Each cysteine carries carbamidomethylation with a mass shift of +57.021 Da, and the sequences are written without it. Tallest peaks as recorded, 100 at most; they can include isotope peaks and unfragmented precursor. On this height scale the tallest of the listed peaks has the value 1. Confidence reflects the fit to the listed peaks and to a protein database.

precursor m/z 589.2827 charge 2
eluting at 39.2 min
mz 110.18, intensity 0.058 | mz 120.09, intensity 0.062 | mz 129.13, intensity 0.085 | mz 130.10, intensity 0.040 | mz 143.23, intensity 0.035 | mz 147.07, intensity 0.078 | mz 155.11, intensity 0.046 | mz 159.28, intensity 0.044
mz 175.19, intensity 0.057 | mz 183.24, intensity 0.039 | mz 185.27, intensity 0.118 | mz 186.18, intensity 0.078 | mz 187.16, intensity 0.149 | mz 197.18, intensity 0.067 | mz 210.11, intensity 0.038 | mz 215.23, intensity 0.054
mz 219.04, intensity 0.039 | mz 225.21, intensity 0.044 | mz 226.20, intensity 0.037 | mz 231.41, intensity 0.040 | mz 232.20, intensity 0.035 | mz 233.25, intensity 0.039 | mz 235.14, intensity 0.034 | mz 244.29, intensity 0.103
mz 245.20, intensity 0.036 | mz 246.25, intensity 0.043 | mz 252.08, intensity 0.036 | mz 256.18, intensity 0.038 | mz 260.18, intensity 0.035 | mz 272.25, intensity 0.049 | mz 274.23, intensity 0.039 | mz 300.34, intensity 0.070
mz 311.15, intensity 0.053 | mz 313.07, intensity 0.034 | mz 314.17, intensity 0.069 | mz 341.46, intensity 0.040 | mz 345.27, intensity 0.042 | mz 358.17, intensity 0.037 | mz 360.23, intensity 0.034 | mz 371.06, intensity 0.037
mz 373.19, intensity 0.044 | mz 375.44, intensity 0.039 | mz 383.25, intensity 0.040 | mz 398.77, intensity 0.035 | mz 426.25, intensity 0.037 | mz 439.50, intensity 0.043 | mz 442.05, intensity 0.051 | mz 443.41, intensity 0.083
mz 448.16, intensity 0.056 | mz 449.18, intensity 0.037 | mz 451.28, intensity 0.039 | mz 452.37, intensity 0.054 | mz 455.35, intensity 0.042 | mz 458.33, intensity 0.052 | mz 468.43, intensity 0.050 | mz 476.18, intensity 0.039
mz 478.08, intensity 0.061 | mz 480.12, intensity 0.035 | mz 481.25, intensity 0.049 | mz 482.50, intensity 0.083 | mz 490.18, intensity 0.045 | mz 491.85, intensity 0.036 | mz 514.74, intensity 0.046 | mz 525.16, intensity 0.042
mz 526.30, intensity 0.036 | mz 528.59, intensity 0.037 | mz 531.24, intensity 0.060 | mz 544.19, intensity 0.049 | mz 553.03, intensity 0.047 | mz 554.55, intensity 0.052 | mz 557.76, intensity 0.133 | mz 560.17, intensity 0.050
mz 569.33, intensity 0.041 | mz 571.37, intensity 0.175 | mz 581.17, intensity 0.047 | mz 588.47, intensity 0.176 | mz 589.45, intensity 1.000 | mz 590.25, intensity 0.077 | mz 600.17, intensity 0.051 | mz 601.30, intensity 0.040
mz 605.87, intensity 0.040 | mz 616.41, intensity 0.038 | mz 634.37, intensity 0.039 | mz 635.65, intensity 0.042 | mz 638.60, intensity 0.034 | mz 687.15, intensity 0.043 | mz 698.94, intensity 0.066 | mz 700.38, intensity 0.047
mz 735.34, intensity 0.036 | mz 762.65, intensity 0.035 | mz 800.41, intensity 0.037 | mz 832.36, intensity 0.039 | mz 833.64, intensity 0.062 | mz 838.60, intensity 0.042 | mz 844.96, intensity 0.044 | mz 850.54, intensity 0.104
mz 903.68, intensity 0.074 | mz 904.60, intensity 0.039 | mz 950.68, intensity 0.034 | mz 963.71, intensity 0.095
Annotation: 147.07 y1 +K | 448.16 y4 +N(+0.98)GE | 634.37 y6 +GE | 735.34 y7 +T | 850.54 y8 +D | 963.71 y9 +L | 482.50 y9 2+ | 215.23 b2 +LT | 443.41 b4 +LD | 197.18 b2-H2O | 187.16 a2 | 300.34 a3
Hits:
- LTLDTGEN(+0.98)GEK (strong)
Modifications: deamidation on N8
Formula: C48H80N12O22
Monoisotopic mass: 1176.5510 Da
Error: -0.1 ppm
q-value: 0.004
Precursor neutral mass: 1176.551 Da
Residues the ladder does not order: L1-T2, G6-E7, N8-E10

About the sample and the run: For digestion, trypsin was used. The technique used to fragment the peptides was HCD. The fragment scans are low resolution (about ±0.5 m/z).